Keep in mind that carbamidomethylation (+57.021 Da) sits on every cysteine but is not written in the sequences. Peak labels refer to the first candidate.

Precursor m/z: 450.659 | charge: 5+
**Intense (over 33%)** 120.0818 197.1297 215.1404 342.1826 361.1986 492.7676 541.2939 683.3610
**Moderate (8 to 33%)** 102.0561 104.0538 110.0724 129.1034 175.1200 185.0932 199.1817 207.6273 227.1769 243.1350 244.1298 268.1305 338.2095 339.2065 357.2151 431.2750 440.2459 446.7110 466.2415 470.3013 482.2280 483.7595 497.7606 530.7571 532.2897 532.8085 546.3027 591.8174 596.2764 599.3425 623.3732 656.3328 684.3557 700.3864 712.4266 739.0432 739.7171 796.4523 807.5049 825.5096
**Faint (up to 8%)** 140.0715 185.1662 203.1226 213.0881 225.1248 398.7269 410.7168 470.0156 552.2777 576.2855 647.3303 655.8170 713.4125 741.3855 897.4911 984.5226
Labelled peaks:
y(9)++ 541.2939
y(8)++ 492.7676
y(9)+++ 361.1986
y(5) 683.3610
a(2) 215.1404
y(5)++ 342.1826
internal-LL-CO 199.1817
y(4) 546.3027
a(1) 102.0561
y(1) 175.1200
y(3) 431.2750
b(2) 243.1350
b(7)-H2O 807.5049
immonium H 110.0724
y(3)-NH3++ 207.6273
internal-LLDK 470.3013
y(6) 796.4523
internal-DK 244.1298
b(3)-H2O 338.2095
internal-LDK 357.2151
internal-PS 185.0932
y(10)++ 591.8174
b(6) 712.4266
b(7) 825.5096
internal-LL 227.1769
y(7)-H2O++ 440.2459
y(9)-H2O++ 532.2897
y(8)-H2O++ 483.7595
y(11)++ 656.3328
y(6)++ 398.7269
y(8) 984.5226
b(2)-H2O 225.1248
y(7) 897.4911
y(11)-H2O++ 647.3303
Proposed peptide: ELLLDKLLETPSTLHDQKR (firm, 99%)
Formula: C99H169N27O32; From protein: Exocyst complex component 2 (EXOC2, Q96KP1); Taxon: Homo sapiens; Residues the ladder does not order: E1-L2, L3-K6, Q17-K18

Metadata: The specimen is from Homo sapiens. The proteins were cleaved with trypsin. Note that fragmentation was by HCD.